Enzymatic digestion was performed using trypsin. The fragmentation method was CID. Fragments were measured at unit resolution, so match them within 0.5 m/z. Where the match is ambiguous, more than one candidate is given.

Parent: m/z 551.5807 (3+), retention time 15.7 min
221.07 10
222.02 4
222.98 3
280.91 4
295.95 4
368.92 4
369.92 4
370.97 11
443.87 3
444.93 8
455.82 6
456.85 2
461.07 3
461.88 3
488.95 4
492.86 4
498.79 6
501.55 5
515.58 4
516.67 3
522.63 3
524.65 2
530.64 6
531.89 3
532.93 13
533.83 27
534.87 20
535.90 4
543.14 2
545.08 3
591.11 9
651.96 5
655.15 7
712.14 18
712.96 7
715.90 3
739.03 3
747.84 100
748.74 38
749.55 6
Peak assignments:
ion	m/z
y10++	591.11
y12++ +NK	712.14
y13++ +A	747.84
y9-H2O++	533.83
Proposed peptide: SAANKPGM(+15.99)EVDNEM(+15.99)K
Confidence in the match: 90%
Modified residues: oxidation on M8 and oxidation on M14
Chemical formula: C65H109N19O27S2
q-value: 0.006
Precursor neutral mass: 1651.720 Da
Residues the ladder does not order: S1-A2, N4-K5, P6-K15